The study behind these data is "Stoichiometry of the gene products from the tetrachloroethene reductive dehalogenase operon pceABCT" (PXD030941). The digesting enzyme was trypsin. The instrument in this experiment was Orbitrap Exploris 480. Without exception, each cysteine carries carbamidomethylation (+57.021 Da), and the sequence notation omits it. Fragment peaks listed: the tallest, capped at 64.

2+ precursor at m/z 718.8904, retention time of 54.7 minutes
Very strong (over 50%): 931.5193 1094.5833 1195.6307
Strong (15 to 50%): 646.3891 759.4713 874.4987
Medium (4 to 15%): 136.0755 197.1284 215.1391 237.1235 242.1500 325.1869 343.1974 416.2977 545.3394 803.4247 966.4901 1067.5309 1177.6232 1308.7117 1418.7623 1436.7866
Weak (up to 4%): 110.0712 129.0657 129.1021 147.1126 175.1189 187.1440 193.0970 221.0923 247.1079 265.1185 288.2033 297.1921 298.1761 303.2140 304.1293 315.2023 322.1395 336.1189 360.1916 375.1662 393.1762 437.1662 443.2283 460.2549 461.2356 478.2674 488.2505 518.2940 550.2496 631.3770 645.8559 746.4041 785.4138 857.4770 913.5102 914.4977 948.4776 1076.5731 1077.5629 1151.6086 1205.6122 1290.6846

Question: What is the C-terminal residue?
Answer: Lysine [K].

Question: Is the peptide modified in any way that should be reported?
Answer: No modifications to list.

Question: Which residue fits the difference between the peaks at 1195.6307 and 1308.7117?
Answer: Peak-to-peak difference 113.0810; matches leucine or isoleucine (L/I), residue mass 113.0841.

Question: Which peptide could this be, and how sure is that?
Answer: GALTYGDITELRK
Estimated probability: 0.99
Could also be: none in contention

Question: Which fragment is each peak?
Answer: b_2 at 129.0657, y_1-H2O at 129.1021, Y immonium at 136.0755, y_1 at 147.1126, internal LT-CO at 187.1440, internal YG-CO at 193.0970, internal LT-H2O at 197.1284, internal LT at 215.1391, internal YG at 221.0923, internal TY-CO at 237.1235, b_3 at 242.1500, internal TY-H2O at 247.1079, internal TY at 265.1185, y_2 at 303.2140, internal TYG-H2O at 304.1293, a_4 at 315.2023, internal TYG at 322.1395, b_4-H2O at 325.1869, internal YGD at 336.1189, b_4 at 343.1974, y_3 at 416.2977, internal TYGD at 437.1662, b_5-H2O at 488.2505, y_4 at 545.3394, y_11-H2O 2+ at 645.8559, y_5 at 646.3891, y_6 at 759.4713, y_7-NH3 at 857.4770, y_7 at 874.4987, y_8-H2O at 913.5102, y_8-NH3 at 914.4977, y_8 at 931.5193, y_9-H2O at 1076.5731, y_9-NH3 at 1077.5629, y_9 at 1094.5833, y_10-H2O at 1177.6232, y_10 at 1195.6307, y_11 at 1308.7117

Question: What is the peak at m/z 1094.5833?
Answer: The signal at m/z 1094.5833 is annotated y_9: the last 9 residues (YGDITELRK), charge 1+.

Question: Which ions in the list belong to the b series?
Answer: b2, b3 and b4.

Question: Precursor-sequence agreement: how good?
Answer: Compared with the calculated m/z (718.8908), the error amounts to -0.6 ppm.

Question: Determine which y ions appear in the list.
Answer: y1, y2, y3, y4, y5, y6, y7, y8, y9, y10 and y11.